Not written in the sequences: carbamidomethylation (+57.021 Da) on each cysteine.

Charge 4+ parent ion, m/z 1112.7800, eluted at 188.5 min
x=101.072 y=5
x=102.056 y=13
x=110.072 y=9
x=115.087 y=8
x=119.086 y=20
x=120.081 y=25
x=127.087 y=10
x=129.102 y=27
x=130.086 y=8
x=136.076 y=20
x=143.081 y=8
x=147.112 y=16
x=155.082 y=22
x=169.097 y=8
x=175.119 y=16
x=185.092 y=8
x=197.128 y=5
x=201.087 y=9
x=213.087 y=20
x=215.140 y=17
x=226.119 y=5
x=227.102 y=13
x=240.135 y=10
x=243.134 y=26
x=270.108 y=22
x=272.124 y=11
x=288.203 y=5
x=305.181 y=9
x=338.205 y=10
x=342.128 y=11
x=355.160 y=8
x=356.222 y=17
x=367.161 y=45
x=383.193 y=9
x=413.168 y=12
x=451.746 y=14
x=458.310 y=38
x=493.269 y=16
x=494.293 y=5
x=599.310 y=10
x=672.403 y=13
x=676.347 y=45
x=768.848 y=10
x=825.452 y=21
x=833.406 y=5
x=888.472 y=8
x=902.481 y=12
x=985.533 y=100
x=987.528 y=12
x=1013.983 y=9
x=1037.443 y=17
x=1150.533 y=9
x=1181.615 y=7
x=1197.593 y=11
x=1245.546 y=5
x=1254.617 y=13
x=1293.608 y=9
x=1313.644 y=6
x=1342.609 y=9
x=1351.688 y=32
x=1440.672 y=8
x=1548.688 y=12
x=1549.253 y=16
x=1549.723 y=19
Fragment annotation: 101.072 is immonium Q | 102.056 is immonium E | 115.087 is internal AA-CO | 120.081 is immonium F | 127.087 is internal PG-CO | 143.081 is internal AA | 155.082 is internal PG | 175.119 is y1 | 185.092 is internal PS | 201.087 is internal EA | 213.087 is internal PD | 227.102 is internal EP | 270.108 is internal GPD | 272.124 is internal EAA | 288.203 is y2 | 355.160 is internal AEPG | 367.161 is internal PGPD | 451.746 is b7(2+) | 458.310 is y4 | 493.269 is y9(2+) | 599.310 is y11(2+) | 672.403 is y6 | 676.347 is y13(2+) | 833.406 is b13(2+) | 888.472 is y8 | 902.481 is b7 | 985.533 is y9 | 1013.983 is b16(2+) | 1254.617 is y12 | 1293.608 is b10 | 1342.609 is b22(2+) | 1351.688 is y13
Suggested sequence: FRRVDIDEFDEN(deam)KFVDEQEEAAAAAAEPGPDPSEVDGLLR
How sure: low
Other candidates: FRRVDIDEFDENKFVDEQEEAAAAAAEPGPDPSEVDGLLR via the M+1 peak (very low); FRRVDIDEFDENKFVDEQ(deam)EEAAAAAAEPGPDPSEVDGLLR (very low)
Source protein: Actin-related protein 2/3 complex subunit 5-like protein (ARPC5L, Q9BPX5)
Protein's organism: Homo sapiens
Observed mass: 4447.091 Da

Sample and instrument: Taxon: Homo sapiens. Sample details: material: peripheral blood mononuclear cells; treatment: untreated control; extract: cytoplasmic proteins; method: LC-MS/MS, Q Exactive. Proteolytic enzyme: trypsin. Ion dissociation was performed by HCD.